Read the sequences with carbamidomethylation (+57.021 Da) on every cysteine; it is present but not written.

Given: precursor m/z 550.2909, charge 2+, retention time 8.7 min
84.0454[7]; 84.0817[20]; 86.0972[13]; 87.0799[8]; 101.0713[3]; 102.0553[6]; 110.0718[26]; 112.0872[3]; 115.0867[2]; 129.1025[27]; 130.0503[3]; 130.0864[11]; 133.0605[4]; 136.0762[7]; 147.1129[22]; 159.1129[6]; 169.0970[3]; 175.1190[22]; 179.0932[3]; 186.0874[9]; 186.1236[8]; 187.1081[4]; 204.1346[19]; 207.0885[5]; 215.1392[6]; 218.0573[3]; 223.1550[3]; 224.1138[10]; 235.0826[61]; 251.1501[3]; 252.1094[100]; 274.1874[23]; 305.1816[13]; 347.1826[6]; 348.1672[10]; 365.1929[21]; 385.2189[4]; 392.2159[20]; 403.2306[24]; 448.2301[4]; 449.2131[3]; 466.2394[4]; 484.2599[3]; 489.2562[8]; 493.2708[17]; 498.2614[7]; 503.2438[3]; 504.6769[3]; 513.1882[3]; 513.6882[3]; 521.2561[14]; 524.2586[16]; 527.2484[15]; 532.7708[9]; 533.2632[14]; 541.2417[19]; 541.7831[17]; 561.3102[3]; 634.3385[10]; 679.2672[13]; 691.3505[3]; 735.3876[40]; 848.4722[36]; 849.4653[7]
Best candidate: NHLTIESTGK (almost certain)
Modified residues: none
Precursor error: +0.3 ppm
Share of listed intensity explained: 67%
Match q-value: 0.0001
Species: Myxococcus xanthus
Residues the ladder does not order: none
Ion assignments:
84.0454[7] = imm. E-H2O; 84.0817[20] = imm. K-NH3; 86.0972[13] = imm. L/I; 87.0799[8] = unknown; 101.0713[3] = unknown; 102.0553[6] = imm. E; 110.0718[26] = imm. H; 112.0872[3] = unknown; 115.0867[2] = unknown; 129.1025[27] = y1-H2O+; 130.0503[3] = unknown; 130.0864[11] = y1-NH3+; 133.0605[4] = unknown; 136.0762[7] = unknown; 147.1129[22] = y1+; 159.1129[6] = unknown; 169.0970[3] = unknown; 175.1190[22] = unknown; 179.0932[3] = unknown; 186.0874[9] = unknown; 186.1236[8] = y2-H2O+; 187.1081[4] = y2-NH3+; 204.1346[19] = y2+; 207.0885[5] = unknown; 215.1392[6] = int. LT; 218.0573[3] = unknown; 223.1550[3] = int. HL-CO; 224.1138[10] = a2+; 235.0826[61] = b2-NH3+; 251.1501[3] = int. HL; 252.1094[100] = b2+; 274.1874[23] = unknown; 305.1816[13] = y3+; 347.1826[6] = b3-H2O+; 348.1672[10] = b3-NH3+; 365.1929[21] = b3+; 385.2189[4] = unknown; 392.2159[20] = y4+; 403.2306[24] = unknown; 448.2301[4] = b4-H2O+; 449.2131[3] = b4-NH3+; 466.2394[4] = b4+; 484.2599[3] = y9-H2O++; 489.2562[8] = unknown; 493.2708[17] = y9++; 498.2614[7] = unknown; 503.2438[3] = y5-H2O+; 504.6769[3] = unknown; 513.1882[3] = unknown; 513.6882[3] = unknown; 521.2561[14] = y5+; 524.2586[16] = unknown; 527.2484[15] = unknown; 532.7708[9] = unknown; 533.2632[14] = unknown; 541.2417[19] = unknown; 541.7831[17] = unknown; 561.3102[3] = b5-H2O+; 634.3385[10] = y6+; 679.2672[13] = unknown; 691.3505[3] = unknown; 735.3876[40] = y7+; 848.4722[36] = y8+; 849.4653[7] = unknown

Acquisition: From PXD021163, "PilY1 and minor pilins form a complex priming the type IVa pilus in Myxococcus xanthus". The material is from Myxococcus xanthus DK 1622. Protease: trypsin. Instrument | Q Exactive.